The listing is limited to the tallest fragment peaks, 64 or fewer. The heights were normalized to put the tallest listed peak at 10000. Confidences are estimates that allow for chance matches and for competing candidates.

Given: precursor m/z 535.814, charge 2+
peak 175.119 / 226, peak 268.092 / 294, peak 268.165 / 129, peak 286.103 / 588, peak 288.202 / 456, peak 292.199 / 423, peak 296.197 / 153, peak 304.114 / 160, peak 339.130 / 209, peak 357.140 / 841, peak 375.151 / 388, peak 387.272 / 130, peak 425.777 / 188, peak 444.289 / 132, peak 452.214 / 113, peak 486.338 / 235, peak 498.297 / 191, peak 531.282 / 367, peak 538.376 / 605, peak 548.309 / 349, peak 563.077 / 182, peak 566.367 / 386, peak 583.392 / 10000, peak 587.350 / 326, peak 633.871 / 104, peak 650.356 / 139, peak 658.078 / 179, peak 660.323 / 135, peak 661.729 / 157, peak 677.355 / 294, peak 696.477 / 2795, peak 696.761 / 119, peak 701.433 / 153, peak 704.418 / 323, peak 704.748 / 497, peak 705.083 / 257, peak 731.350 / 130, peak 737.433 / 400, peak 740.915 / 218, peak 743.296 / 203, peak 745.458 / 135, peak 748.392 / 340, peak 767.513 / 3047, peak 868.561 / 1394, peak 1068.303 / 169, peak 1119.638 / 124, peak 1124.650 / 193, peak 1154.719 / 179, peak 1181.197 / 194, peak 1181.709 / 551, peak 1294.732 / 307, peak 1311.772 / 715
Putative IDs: {"DSTALPVVIR": "firm"}
Modifications: none
Annotated peaks:
mz,ion
175.119,y(1)
286.103,b(3)-H2O
288.202,y(2)
292.199,y(5) 2+
296.197,internal PVV
304.114,b(3)
357.140,b(4)-H2O
375.151,b(4)
387.272,y(3)
425.777,y(8)-H2O 2+
486.338,y(4)
566.367,y(5)-NH3
583.392,y(5)
696.477,y(6)
767.513,y(7)
868.561,y(8)

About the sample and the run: Origin (species): Physcomitrium patens. Digestion of the proteins employed trypsin. Instrument | LTQ Orbitrap Velos.